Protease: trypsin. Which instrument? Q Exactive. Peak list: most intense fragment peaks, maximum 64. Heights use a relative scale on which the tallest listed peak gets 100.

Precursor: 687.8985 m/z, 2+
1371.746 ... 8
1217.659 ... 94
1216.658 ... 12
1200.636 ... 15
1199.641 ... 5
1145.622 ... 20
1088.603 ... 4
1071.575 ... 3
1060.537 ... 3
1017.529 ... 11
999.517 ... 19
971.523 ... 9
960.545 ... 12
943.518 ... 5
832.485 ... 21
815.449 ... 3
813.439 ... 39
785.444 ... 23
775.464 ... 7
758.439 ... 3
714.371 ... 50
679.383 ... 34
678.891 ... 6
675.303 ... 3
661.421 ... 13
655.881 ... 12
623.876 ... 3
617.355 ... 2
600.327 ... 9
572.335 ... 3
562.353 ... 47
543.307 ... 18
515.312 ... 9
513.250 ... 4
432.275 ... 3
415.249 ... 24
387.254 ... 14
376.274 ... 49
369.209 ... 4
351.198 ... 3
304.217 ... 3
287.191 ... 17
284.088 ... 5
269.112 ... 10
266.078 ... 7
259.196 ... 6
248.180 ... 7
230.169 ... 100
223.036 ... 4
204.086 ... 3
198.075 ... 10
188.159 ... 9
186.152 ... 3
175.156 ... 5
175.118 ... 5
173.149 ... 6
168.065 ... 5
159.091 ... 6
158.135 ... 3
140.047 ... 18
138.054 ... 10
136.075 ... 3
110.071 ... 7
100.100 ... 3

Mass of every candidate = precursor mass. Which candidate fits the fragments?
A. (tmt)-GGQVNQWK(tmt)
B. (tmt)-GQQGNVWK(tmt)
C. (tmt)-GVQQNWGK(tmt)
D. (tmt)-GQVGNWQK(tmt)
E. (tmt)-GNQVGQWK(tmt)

B, that is, (tmt)-GQQGNVWK(tmt).

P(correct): 0.99
Fragment annotation: 159.09: W immonium; 230.17: intact tag; 259.20: a1; 287.19: b1; 376.27: y1; 387.25: a2; 415.25: b2; 515.31: a3; 543.31: b3; 562.35: y2; 572.34: a4; 600.33: b4; 661.42: y3; 678.89: p-H2O^2; 679.38: p-NH3^2; 714.37: b5; 758.44: y4-NH3; 775.46: y4; 785.44: a6; 813.44: b6; 832.49: y5; 943.52: y6-NH3; 960.55: y6; 971.52: a7; 999.52: b7; 1071.58: y7-NH3; 1088.60: y7